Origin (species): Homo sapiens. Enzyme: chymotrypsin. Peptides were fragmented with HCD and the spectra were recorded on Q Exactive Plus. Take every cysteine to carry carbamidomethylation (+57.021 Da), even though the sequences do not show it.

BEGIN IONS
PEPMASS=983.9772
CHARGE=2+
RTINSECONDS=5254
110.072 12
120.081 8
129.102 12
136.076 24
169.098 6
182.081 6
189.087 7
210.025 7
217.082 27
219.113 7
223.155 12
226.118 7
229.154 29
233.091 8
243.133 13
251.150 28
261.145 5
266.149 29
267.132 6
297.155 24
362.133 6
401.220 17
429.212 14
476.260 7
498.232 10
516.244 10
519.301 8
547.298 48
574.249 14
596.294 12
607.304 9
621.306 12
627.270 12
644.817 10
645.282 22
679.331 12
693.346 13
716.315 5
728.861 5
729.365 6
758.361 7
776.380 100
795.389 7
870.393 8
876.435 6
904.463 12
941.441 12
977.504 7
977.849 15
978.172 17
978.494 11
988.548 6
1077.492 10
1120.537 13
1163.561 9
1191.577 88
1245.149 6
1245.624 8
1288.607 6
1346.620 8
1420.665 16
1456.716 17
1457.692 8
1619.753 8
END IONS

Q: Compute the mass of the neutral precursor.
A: Take the m/z, subtract 1.00728, multiply what remains by 2, and you get 1965.940 Da.

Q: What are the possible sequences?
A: HLPQAPPYTDAPPAYSEL (confident, 99%)

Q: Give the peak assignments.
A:
261.145  y2
679.331  y6
776.380  y7
1420.665  y13
1619.753  y15
251.150  b2
476.260  b4
547.298  b5
904.463  b8
1120.537  b10
1191.577  b11
596.294  b11++
644.817  b12++
693.346  b13++
1456.716  b14
728.861  b14++
243.133  y2-H2O
758.361  y7-H2O
223.155  a2
519.301  a5
169.098  internal AP
189.087  internal TD-CO
217.082  internal TD
226.118  internal PQ
266.149  internal APP
297.155  internal PQA
429.212  internal APPY
516.244  internal PPAYS
574.249  internal PPYTD
645.282  internal PPYTDA
110.072  imm. H
136.076  imm. Y
729.365  b14++ 13C

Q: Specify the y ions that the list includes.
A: y2, y6, y7, y13 and y15.

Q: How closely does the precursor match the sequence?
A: The theoretical value, m/z 983.9809, yields a relative error of -3.8 ppm.